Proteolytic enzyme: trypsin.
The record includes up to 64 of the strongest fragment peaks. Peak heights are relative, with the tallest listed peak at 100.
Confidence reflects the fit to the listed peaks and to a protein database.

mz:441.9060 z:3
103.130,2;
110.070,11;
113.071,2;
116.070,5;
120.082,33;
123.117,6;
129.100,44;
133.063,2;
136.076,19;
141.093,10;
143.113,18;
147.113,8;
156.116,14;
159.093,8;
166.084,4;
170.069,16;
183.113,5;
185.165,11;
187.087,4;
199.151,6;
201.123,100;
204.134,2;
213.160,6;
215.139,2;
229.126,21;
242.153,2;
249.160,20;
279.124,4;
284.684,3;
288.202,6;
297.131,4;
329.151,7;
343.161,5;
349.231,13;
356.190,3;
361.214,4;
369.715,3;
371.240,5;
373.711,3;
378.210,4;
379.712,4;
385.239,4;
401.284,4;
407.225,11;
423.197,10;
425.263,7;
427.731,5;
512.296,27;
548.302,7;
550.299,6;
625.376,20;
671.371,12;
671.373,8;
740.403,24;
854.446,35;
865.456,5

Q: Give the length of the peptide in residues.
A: The peptide is 12 residues long.

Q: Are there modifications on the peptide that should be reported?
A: None.

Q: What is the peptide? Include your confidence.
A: DIAGLNDISHLR (very strong, 99%)

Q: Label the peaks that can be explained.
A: 288.202 y2, 425.263 y3, 512.296 y4, 625.376 y5, 740.403 y6, 854.446 y7, 427.731 y7++, 548.302 y10++, 201.123 a2, 343.161 int(LND), 356.190 int(AGLN), 110.070 imm H

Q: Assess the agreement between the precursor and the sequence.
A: Theoretical m/z 441.9054; mass error +1.4 ppm.

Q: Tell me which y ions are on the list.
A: y2, y3, y4, y5, y6, y7 and y10.

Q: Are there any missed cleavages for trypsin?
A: No site was missed.

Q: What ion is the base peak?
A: Assignment for m/z 201.123: a2, i.e. the first 2 residues (DI), charge 1+, minus CO.